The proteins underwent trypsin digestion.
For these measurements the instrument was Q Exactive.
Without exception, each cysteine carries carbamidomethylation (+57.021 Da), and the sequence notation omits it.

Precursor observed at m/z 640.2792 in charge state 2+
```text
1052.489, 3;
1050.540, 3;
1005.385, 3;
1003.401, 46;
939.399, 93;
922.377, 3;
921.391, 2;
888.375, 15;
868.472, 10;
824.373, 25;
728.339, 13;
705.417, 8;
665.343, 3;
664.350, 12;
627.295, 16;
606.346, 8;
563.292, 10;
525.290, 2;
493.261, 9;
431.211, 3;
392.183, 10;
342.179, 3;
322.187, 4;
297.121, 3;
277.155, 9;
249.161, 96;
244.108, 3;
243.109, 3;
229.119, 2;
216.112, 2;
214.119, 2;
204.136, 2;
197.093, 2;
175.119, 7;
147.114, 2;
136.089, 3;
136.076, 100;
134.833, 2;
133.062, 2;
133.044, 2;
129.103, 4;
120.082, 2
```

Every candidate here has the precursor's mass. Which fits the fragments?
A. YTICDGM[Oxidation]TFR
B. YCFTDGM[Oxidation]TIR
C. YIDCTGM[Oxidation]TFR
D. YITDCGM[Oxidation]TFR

C, that is, YIDCTGM[Oxidation]TFR. For the b and y ions, the match counts are 3 for A, 1 for B, 8 for C and 5 for D.

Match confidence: 99%
Fragment ions: 175.12: y_1; 322.19: y_2; 627.30: y_5; 728.34: y_6; 888.38: y_7; 1003.40: y_8; 277.16: b_2; 392.18: b_3; 563.29: y_5-CH4SO; 824.37: y_7-CH4SO; 939.40: y_8-CH4SO; 1052.49: y_9-CH4SO; 249.16: a_2; 229.12: internal-ID; 120.08: imm(F); 133.04: imm(C(cam)); 136.08: imm(Y)